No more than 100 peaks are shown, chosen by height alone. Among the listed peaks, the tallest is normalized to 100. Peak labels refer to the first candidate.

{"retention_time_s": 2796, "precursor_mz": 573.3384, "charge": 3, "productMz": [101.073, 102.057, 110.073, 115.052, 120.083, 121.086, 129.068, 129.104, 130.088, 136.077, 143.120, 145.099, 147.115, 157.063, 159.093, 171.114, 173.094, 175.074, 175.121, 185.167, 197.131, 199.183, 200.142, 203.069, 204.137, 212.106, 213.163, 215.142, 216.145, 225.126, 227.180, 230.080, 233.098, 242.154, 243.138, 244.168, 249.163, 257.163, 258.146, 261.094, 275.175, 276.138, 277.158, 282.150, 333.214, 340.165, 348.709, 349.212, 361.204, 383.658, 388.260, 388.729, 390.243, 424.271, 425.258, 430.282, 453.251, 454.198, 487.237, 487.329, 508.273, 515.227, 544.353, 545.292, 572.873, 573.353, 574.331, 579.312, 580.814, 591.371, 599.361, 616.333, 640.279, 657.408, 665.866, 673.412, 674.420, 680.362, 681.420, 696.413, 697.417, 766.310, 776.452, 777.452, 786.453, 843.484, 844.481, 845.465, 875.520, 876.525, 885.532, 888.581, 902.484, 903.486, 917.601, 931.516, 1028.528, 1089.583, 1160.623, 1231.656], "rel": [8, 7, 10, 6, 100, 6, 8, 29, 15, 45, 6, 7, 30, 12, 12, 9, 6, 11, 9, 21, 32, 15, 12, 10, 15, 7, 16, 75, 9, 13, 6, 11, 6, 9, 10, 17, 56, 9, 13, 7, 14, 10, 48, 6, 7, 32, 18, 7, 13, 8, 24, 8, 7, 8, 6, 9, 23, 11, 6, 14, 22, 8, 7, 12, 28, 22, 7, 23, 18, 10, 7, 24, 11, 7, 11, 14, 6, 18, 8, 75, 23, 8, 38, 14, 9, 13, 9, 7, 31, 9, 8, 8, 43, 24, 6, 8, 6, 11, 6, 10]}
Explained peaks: 101.073 (imm. Q) | 110.073 (imm. H) | 120.083 (imm. F) | 121.086 (imm. F M+1) | 129.104 (y1-18) | 130.088 (y1-17) | 147.115 (y1) | 199.183 (a2) | 227.180 (b2) | 244.168 (y2) | 340.165 (int(PNQ)) | 348.709 (y6^2) | 349.212 (y6^2 M+1) | 388.729 (b7^2) | 453.251 (int(PNQL)) | 487.237 (int(FPNQ)) | 591.371 (b5) | 599.361 (y5) | 696.413 (y6) | 697.417 (y6 M+1) | 776.452 (b7) | 777.452 (b7 M+1) | 786.453 (b14^2) | 843.484 (y7) | 875.520 (b8) | 876.525 (b8 M+1)
Match: LLQHVGQVFPNQLPK, 99%
Formula: C80H128N22O20
Mass error: +15.0 ppm
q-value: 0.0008
Stretches of unproven order: Q3-V5, G6-Q7, N11-L13
Probable second peptide in the scan: LYIVAAGTSYHAGLVGK, charge 3, m/z 573.99; its peaks: 204.137 (y2) | 277.158 (b2) | 390.243 (b3) | 544.353 (y6) | 844.481 (y8) | 931.516 (y9) | 1089.583 (y11) | 1160.623 (y12) | 1231.656 (y13)

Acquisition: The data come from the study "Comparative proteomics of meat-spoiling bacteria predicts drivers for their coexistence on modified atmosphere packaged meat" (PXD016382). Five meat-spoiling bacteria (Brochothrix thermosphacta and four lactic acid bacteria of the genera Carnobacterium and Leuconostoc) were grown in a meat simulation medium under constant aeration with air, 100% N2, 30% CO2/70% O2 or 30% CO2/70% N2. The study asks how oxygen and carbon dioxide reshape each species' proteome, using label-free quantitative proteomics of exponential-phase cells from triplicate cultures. Conditions of this sample: material: bacterial cells; medium: meat simulation medium; time: exponential growth phase. The sample was digested using trypsin. Recorded with HCD fragmentation (instrument: Q Exactive HF-X).